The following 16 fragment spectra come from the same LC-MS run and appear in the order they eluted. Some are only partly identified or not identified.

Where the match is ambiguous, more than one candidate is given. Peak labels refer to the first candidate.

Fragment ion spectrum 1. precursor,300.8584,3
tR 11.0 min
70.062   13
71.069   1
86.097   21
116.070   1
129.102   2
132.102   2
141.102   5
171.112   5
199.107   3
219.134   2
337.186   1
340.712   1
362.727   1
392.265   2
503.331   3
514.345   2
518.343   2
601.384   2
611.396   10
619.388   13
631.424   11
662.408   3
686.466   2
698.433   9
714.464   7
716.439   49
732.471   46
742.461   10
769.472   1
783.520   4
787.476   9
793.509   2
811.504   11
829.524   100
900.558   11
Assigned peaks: y1 = 132.102, y2 = 219.134, y4 = 503.331, y5 = 631.424, y6 = 732.471, y7 = 829.524, b7 = 769.472, y6-18 = 714.464, a2 = 141.102, precursor = 900.558, internal PT-28 = 171.112, internal PT = 199.107, internal TKRK = 514.345, internal PTKRK = 611.396, internal PTKRKS = 698.433, imm. L/I = 86.097
Matches:
#1 APTKRKSL [confident]
Elemental formula: C39H73N13O11 | Precursor error: -2.1 ppm | Bond coverage: 6 of 7 | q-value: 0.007 | Organism: Homo sapiens

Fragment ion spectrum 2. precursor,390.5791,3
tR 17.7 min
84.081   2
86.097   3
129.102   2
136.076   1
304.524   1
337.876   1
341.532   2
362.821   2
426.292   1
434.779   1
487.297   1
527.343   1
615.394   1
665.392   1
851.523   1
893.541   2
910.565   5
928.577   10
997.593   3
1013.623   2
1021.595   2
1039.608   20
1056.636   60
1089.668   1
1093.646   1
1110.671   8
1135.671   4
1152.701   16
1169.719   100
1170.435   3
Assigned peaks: nothing assigned
Matches: no peptide assigned

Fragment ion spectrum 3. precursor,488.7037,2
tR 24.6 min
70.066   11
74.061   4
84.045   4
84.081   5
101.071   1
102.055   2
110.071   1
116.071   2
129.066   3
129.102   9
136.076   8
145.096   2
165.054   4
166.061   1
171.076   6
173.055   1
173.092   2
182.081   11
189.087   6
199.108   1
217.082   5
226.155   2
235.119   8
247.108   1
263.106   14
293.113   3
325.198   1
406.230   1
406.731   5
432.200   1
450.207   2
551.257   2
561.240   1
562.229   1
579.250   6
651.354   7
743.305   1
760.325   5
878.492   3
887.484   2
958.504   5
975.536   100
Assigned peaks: y1 = 182.081, y6 = 760.325, b2 = 217.082, y2-18 = 293.113, y6-17 = 743.305, a1 = 74.061, a2 = 189.087, internal PHSQ = 450.207, internal PHSQE = 579.250, imm. P = 70.066, imm. E-18 = 84.045, imm. Q = 101.071, imm. E = 102.055, imm. H = 110.071, imm. Y = 136.076
Matches:
#1 TDPHSQEY [probable]
Elemental formula: C41H57N11O17 | Precursor error: -0.6 ppm | Bond coverage: 2 of 7 | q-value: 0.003

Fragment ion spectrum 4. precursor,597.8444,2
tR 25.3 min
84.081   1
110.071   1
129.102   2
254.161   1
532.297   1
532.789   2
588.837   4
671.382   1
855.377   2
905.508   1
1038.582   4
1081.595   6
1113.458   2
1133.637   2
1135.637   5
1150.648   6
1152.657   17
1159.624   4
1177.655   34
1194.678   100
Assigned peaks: y7 = 671.382, y10 = 1038.582, b2 = 254.161, b8 = 905.508, b10^2 = 532.297, precursor-18^2 = 588.837, precursor = 1194.678
Matches:
#1 RPRNPAGRTGL [probable]
Elemental formula: C49H87N21O14 | Precursor error: +0.1 ppm | Bond coverage: 5 of 10 | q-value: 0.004 | Organism: Homo sapiens

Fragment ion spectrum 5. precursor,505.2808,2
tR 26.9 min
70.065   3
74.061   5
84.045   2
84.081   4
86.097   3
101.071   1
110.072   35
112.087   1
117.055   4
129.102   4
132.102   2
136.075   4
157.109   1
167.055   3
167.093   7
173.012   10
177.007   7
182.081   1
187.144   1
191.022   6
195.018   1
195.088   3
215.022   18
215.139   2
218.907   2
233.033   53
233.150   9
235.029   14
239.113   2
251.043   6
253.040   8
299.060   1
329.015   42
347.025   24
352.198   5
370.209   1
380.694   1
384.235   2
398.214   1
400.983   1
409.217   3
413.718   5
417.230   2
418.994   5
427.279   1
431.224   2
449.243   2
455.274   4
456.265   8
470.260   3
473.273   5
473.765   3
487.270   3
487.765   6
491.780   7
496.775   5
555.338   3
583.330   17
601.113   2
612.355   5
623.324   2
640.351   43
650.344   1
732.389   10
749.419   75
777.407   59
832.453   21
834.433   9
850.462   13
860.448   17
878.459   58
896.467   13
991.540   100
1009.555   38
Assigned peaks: y1 = 132.102, y2 = 233.150, y3 = 370.209, b3 = 384.235, b4 = 455.274, b5 = 583.330, b6 = 640.351, b7 = 777.407, b8 = 878.459, y2-18 = 215.139, y3-18 = 352.198, y4-18 = 409.217, b6-17 = 623.324, b7-17^2 = 380.694, b8-18 = 860.448, b8-17^2 = 431.224, a4 = 427.279, a5 = 555.338, a6 = 612.355, a7 = 749.419, a8 = 850.462, precursor = 1009.555, imm. T = 74.061, imm. Q-17 = 84.045, imm. L/I = 86.097, imm. Q = 101.071, imm. H = 110.072, imm. R-17 = 112.087
Matches:
#1 RVQAQGHTL [confident]
Elemental formula: C42H72N16O13 | Precursor error: +0.6 ppm | Bond coverage: 6 of 8 | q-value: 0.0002 | Organism: Homo sapiens

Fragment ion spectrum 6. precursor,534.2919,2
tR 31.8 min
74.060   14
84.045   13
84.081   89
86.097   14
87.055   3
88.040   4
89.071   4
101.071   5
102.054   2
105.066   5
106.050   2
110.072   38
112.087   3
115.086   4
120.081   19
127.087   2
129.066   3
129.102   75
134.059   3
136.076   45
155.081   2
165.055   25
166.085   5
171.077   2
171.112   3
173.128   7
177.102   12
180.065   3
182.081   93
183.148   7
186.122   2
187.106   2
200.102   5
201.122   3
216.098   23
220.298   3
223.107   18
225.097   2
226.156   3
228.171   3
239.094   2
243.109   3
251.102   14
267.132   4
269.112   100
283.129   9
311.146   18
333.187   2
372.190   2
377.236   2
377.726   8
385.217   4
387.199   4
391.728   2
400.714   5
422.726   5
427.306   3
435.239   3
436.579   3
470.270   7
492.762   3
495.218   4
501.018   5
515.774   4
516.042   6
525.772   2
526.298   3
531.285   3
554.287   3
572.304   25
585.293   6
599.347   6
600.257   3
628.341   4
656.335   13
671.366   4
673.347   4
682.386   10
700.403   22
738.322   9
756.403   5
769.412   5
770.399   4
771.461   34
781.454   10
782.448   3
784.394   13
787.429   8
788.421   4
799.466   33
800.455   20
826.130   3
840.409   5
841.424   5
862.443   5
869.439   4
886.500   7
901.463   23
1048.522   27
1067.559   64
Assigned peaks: y1 = 182.081, y2 = 269.112, y8 = 840.409, b2 = 228.171, b4 = 427.306, b6 = 599.347, b7 = 700.403, b8 = 799.466, b9 = 886.500, y2-18 = 251.102, b7-18 = 682.386, b8-18 = 781.454, b8-17 = 782.448, b8-17^2 = 391.728, b9-17^2 = 435.239, precursor-17^2 = 525.772, internal KAGD = 372.190, imm. T = 74.060, imm. K-17 = 84.081, imm. D = 88.040, imm. Y = 136.076
Matches:
#1 KVKAGDTVSY [confident]
Elemental formula: C47H78N12O16 | Precursor error: +3.2 ppm | Bond coverage: 6 of 9 | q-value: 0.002 | Organism: Homo sapiens

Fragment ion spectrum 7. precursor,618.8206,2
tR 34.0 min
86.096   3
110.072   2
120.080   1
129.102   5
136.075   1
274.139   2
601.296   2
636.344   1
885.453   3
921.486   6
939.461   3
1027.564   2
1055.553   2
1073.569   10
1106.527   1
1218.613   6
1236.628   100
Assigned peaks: y5 = 636.344, y7 = 921.486, b5 = 601.296, b7 = 885.453, b9 = 1055.553, y9-17 = 1106.527, b8-17 = 939.461, a9 = 1027.564, precursor = 1236.628, imm. L/I = 86.096, imm. Y = 136.075
Matches:
#1 LSDREQRAVY [probable]
Elemental formula: C52H85N17O18 | Precursor error: +0.6 ppm | Bond coverage: 4 of 9 | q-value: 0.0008 | Organism: Homo sapiens

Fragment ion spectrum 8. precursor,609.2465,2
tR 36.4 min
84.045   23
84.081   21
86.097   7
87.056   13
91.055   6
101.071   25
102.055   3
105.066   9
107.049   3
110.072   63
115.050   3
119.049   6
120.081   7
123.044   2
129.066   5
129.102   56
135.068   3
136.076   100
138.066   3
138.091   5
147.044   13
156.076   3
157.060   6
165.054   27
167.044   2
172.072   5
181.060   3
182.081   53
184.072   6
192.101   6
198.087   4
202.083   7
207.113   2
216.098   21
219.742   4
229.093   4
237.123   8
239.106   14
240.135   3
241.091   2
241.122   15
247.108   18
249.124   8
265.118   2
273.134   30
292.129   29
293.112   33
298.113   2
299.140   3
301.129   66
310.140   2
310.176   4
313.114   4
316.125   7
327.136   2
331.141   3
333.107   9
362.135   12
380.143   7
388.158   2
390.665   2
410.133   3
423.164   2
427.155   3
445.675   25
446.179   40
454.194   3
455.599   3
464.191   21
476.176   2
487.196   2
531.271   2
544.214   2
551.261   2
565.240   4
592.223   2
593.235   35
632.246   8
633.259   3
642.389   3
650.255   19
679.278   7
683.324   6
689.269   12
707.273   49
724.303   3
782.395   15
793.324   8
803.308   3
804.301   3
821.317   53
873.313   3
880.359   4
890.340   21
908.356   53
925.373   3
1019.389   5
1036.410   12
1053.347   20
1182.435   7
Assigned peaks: y1 = 182.081, y2 = 310.140, b2 = 301.129, b3 = 464.191, b4 = 593.235, b5 = 650.255, b6 = 707.273, b7 = 821.317, b8 = 908.356, b9 = 1036.410, y2-18 = 292.129, y2-17 = 293.112, y3-17 = 380.143, b3-18 = 446.179, b5-18 = 632.246, b6-18 = 689.269, b7-18 = 803.308, b7-17 = 804.301, b8-18 = 890.340, b8-18^2 = 445.675, b9-17 = 1019.389, a2 = 273.134, a4 = 565.240, a6 = 679.278, a7 = 793.324, a8 = 880.359, internal GG = 115.050, internal GN = 172.072, internal NS-18 = 184.072, internal SQ-18 = 198.087, internal NS = 202.083, internal SQ = 216.098, internal GGN = 229.093, internal YY-28 = 299.140, internal GGNS = 316.125, internal YY = 327.136, imm. E-18 = 84.045, imm. N = 87.056, imm. Q = 101.071, imm. E = 102.055, imm. H = 110.072, imm. Y = 136.076
Matches:
#1 HYYEGGNSQY [confident]
Elemental formula: C54H68N14O19 | Precursor error: -0.1 ppm | Bond coverage: 8 of 9 | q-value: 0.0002

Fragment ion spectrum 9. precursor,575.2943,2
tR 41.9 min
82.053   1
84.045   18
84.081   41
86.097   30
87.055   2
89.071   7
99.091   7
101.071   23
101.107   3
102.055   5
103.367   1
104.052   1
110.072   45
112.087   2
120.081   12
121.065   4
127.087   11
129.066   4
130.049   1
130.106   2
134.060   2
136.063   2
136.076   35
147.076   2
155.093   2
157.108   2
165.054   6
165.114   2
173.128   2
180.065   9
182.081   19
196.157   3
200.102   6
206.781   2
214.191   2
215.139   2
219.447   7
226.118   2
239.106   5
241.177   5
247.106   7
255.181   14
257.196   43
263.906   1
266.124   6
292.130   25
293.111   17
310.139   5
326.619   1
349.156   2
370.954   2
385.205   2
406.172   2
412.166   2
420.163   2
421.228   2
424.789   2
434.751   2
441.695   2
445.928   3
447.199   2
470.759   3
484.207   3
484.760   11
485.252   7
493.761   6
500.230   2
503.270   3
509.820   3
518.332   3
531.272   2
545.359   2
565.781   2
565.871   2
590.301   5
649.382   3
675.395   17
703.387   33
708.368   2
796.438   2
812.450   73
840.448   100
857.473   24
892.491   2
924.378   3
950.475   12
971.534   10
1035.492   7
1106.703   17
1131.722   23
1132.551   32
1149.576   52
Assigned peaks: y1 = 182.081, y2 = 310.139, y3 = 447.199, y7 = 950.475, b2 = 200.102, b4 = 503.270, b5 = 590.301, b6 = 703.387, b7 = 840.448, b8^2 = 484.760, y2-18 = 292.130, y2-17 = 293.111, b4-18 = 485.252, a6 = 675.395, a7 = 812.450, precursor = 1149.576, imm. Q-17 = 84.045, imm. L/I = 86.097, imm. Q = 101.071, imm. H = 110.072, imm. R-17 = 112.087, imm. F = 120.081, imm. Y = 136.076
Matches:
#1 AQFRSLHQY [confident]
Elemental formula: C52H76N16O14 | Precursor error: +1.2 ppm | Bond coverage: 6 of 8 | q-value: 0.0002 | Organism: Homo sapiens

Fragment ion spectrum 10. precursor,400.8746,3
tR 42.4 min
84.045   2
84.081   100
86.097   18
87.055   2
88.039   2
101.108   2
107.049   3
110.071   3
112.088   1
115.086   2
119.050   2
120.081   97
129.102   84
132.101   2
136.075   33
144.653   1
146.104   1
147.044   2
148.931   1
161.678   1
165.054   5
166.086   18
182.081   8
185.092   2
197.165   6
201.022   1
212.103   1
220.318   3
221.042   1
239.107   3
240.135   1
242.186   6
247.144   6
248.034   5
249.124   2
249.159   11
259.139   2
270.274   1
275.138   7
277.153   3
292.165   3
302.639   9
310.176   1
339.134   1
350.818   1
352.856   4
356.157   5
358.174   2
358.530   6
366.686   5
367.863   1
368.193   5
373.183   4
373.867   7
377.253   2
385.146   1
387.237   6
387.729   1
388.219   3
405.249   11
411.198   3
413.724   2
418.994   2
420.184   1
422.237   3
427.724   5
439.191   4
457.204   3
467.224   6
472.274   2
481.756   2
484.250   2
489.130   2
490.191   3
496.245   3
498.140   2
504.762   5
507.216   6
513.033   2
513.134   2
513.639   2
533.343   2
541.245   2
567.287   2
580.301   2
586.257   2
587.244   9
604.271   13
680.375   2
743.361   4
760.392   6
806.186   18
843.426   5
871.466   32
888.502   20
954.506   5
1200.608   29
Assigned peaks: y1 = 166.086, y9^3 = 358.174, b2 = 292.165, b3 = 405.249, b4 = 533.343, b7^2 = 387.729, y2-64 = 249.124, y4-64 = 420.184, y5-64 = 507.216, y6-64 = 604.271, b2-17 = 275.138, b3-18 = 387.237, b3-17 = 388.219, b8-17 = 871.466, a1 = 101.108, a3 = 377.253, precursor = 1200.608, internal PSGN = 356.157, imm. K-17 = 84.081, imm. L/I = 86.097, imm. N = 87.055, imm. F = 120.081, imm. Y = 136.075
Matches:
#1 KYLKPSGNM[Oxidation]F [confident]
Elemental formula: C55H85N13O15S | Precursor error: +0.9 ppm | Bond coverage: 6 of 9 | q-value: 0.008 | Organism: Homo sapiens

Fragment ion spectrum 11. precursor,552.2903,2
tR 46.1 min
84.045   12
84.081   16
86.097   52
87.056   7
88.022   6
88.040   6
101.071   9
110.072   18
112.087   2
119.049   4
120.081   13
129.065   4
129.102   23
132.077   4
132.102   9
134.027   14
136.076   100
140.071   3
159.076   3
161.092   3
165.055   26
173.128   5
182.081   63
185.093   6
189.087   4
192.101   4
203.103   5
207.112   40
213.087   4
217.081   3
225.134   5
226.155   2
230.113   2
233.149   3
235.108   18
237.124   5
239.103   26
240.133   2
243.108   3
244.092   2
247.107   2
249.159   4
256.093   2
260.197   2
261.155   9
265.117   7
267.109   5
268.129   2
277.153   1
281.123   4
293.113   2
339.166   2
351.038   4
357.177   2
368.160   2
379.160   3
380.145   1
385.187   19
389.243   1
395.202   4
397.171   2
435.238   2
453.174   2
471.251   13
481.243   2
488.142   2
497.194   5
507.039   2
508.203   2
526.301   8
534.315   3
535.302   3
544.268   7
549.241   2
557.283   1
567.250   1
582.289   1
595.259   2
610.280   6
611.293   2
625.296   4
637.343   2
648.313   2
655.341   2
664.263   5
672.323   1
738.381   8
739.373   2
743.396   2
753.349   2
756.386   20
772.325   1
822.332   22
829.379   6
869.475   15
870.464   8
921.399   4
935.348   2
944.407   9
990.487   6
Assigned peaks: y1 = 132.102, y2 = 260.197, y3 = 389.243, y4 = 526.301, y5 = 655.341, y6 = 756.386, y7 = 869.475, y7^2 = 435.238, b2 = 235.108, y6-18 = 738.381, y6-17 = 739.373, a2 = 207.112, internal TEH = 368.160, internal HEK = 395.202, internal LTEH = 481.243, imm. E-18 = 84.045, imm. K-17 = 84.081, imm. L/I = 86.097, imm. H = 110.072, imm. Y = 136.076
Matches:
#1 AYLTEHEKI [confident]
Elemental formula: C50H78N12O16 | Precursor error: +0.2 ppm | Bond coverage: 7 of 8 | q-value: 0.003 | Organism: Homo sapiens

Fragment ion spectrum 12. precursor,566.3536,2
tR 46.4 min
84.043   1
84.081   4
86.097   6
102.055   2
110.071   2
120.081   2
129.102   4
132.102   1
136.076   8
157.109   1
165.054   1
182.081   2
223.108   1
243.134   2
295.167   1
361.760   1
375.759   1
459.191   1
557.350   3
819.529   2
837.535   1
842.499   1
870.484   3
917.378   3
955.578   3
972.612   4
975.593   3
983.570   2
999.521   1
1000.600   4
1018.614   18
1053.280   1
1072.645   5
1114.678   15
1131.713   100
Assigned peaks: y1 = 132.102, y2 = 295.167, y8 = 975.593, b6^2 = 375.759, b7 = 837.535, b8 = 1000.600, b7-18 = 819.529, b8-17 = 983.570, a8 = 972.612, precursor-18^2 = 557.350, imm. K-17 = 84.081, imm. L/I = 86.097, imm. Y = 136.076
Matches:
#1 RPRKVISYL [probable]
Elemental formula: C52H90N16O12 | Precursor error: +0.2 ppm | Bond coverage: 4 of 8 | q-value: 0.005 | Organism: Homo sapiens

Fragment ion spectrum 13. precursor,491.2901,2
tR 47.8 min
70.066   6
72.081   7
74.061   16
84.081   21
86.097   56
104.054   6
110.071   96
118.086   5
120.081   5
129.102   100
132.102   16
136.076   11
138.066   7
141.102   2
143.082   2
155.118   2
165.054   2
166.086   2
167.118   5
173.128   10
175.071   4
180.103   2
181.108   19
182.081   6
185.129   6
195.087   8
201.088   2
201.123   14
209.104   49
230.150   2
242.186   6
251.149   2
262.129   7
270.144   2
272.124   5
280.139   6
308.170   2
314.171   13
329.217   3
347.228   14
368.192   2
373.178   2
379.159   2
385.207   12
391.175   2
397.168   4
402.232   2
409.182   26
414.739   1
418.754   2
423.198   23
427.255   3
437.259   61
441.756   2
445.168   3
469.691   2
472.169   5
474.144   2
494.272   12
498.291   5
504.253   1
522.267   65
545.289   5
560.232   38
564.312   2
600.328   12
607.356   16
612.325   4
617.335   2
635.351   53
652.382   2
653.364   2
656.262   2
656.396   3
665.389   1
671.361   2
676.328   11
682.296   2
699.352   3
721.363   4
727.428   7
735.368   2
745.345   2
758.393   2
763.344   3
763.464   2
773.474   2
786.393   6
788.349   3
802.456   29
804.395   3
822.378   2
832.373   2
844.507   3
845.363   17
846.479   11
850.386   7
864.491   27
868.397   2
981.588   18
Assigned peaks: y1 = 118.086, y3 = 347.228, y7 = 773.474, y8 = 844.507, b2 = 209.104, b3 = 280.139, b4 = 409.182, b5 = 522.267, b6 = 635.351, b8 = 864.491, y2-18 = 201.123, y3-18 = 329.217, b3-18 = 262.129, b4-18 = 391.175, b5-18 = 504.253, b6-18 = 617.335, b8-18 = 846.479, a2 = 181.108, a5 = 494.272, a6 = 607.356, internal AA = 143.082, internal AE = 201.088, internal KT = 230.150, internal IK = 242.186, internal AAE = 272.124, internal AEL = 314.171, internal AAEL = 385.207, internal AELI = 427.255, imm. V = 72.081, imm. T = 74.061, imm. K-17 = 84.081, imm. L/I = 86.097, imm. H = 110.071
Matches:
#1 HAAELIKTV [confident]
Elemental formula: C44H76N12O13 | Precursor error: +0.2 ppm | Bond coverage: 7 of 8 | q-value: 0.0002 | Organism: Homo sapiens

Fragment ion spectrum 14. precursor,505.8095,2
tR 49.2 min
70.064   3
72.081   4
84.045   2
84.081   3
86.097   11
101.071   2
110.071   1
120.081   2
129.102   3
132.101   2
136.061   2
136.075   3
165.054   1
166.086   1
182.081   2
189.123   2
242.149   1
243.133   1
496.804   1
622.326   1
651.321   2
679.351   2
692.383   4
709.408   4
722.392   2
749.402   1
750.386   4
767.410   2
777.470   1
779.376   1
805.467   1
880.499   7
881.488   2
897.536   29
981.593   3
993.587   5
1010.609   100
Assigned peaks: y1 = 132.101, y2 = 189.123, y8 = 897.536, b6 = 709.408, y8-17 = 880.499, b6-17 = 692.383, b7-17 = 805.467, precursor-18^2 = 496.804, precursor = 1010.609, imm. P = 70.064, imm. E-18 = 84.045, imm. L/I = 86.097
Matches:
#1 IPRRGEIGL [confident]
Elemental formula: C44H79N15O12 | Precursor error: +1.2 ppm | Bond coverage: 4 of 8 | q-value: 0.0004

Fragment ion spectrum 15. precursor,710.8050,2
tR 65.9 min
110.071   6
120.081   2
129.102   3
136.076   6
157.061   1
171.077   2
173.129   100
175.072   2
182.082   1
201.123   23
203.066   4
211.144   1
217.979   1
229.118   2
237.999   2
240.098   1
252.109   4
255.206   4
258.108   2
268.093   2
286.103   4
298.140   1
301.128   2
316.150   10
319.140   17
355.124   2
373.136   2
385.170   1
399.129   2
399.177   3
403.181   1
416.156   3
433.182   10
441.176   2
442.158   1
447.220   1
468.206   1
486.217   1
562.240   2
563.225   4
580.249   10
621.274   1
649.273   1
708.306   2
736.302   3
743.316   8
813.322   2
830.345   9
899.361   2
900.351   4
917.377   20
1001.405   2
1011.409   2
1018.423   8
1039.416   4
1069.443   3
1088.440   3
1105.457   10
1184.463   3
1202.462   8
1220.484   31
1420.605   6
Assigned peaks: y1 = 182.082, y2 = 319.140, y3 = 433.182, y4 = 580.249, y5 = 743.316, y6 = 830.345, y7 = 917.377, y8 = 1018.423, y9 = 1105.457, y10 = 1220.484, b2 = 201.123, b3 = 316.150, b4 = 403.181, y2-18 = 301.128, y3-17 = 416.156, y4-18 = 562.240, y4-17 = 563.225, y6-17 = 813.322, y7-18 = 899.361, y7-17 = 900.351, y8-17 = 1001.405, y9-17 = 1088.440, b3-18 = 298.140, b4-18 = 385.170, b5-18 = 486.217, a2 = 173.129, precursor = 1420.605, internal SS-18 = 157.061, internal SS = 175.072, internal DS = 203.066, internal ID = 229.118, internal NH = 252.109, internal FNH = 399.177, imm. H = 110.071, imm. F = 120.081, imm. Y = 136.076
Matches:
#1 SIDSTSSYFNHY [confident]
Elemental formula: C63H85N15O23 | Precursor error: +0.8 ppm | Bond coverage: 10 of 11 | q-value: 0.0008 | Organism: Homo sapiens

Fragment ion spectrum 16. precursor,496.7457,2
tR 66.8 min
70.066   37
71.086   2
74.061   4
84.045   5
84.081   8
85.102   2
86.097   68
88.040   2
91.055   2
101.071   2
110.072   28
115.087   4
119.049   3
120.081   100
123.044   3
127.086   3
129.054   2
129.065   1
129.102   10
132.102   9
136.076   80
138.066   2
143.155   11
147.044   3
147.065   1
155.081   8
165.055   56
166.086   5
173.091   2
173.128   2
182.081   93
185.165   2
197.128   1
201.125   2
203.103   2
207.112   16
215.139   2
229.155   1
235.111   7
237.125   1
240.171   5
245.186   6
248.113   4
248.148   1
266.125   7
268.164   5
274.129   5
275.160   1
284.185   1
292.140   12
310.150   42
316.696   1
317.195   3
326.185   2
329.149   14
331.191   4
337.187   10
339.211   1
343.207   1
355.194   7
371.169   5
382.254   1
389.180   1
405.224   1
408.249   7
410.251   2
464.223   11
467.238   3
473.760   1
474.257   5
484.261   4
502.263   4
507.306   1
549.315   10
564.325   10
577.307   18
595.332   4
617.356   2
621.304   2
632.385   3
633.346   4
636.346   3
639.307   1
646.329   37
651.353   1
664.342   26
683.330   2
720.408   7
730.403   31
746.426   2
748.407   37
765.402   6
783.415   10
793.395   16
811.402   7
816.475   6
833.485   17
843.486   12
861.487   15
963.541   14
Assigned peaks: y1 = 182.081, y2 = 329.149, y6 = 683.330, b2 = 173.091, b3 = 310.150, b5 = 464.223, b6 = 577.307, b7 = 664.342, b8 = 811.402, b2-18 = 155.081, b3-18 = 292.140, b7-18 = 646.329, b8-18 = 793.395, a6 = 549.315, a7 = 636.346, a8 = 783.415, internal IS-28 = 173.128, internal IS = 201.125, internal PGI = 268.164, internal PGIS = 355.194, internal HPGI = 405.224, internal PGISF = 502.263, imm. P = 70.066, imm. T = 74.061, imm. L/I = 86.097, imm. H = 110.072, imm. F = 120.081, imm. Y = 136.076
Matches:
#1 ATHPGISFY [confident]
Elemental formula: C47H65N11O13 | Precursor error: +0.5 ppm | Bond coverage: 6 of 8 | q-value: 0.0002 | Organism: Homo sapiens

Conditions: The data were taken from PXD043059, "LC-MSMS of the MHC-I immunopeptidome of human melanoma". The sample is from Homo sapiens. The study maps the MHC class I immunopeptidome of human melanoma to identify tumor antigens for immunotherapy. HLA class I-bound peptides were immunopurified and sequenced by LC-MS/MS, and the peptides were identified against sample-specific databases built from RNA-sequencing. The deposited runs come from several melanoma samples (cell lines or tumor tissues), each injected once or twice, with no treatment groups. The sample: extract: MHC class I immunoprecipitated peptides. A protease was not used on the sample before the peptides were measured. Data were collected on orbitrap.